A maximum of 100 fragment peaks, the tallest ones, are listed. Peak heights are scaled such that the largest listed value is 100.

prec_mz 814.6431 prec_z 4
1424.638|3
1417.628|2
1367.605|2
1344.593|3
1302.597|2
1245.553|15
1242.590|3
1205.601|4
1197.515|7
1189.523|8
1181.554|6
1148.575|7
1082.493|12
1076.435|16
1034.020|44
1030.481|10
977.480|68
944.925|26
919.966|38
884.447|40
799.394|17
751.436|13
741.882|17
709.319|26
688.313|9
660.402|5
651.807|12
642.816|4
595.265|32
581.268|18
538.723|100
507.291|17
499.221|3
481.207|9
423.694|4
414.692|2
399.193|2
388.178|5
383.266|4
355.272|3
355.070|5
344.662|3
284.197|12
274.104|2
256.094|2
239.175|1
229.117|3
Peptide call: SSGRYHSADDILDAGLDQQQRPQYIHER (prob. 90%)
Molecular formula: C137H211N45O48
Calculated mass: 3254.5453 Da
Intensity explained: 72%
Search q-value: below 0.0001
Organism: Mus musculus
Fragment assignments: 538.723: b10(2+) | 977.480: y16(2+) | 1034.020: y17(2+) | 884.447: y14(2+) | 919.966: y15(2+) | 595.265: b11(2+) | 709.319: b13(2+) | 799.394: y12(2+) | 741.882: y11(2+) | 1076.435: b10 | 651.807: b12(2+) | 688.313: b6 | 481.207: b9(2+) | 1189.523: b11 | 388.178: b7(2+) | 1205.601: y20(2+) | 423.694: b8(2+) | 229.117: DI internal | 344.662: b6(2+) | 414.692: b8-H2O(2+) | 274.104: SAD internal | 1417.628: b13 | 1302.597: b12 | 256.094: SAD-H2O internal

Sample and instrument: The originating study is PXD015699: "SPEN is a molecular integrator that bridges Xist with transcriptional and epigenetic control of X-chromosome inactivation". The biological material was derived from Mus musculus. The sample: material: nuclear extract; extract: GFP-trap immunoprecipitate. Digestion was done with trypsin. Run on Q Exactive HF-X, fragmented with HCD.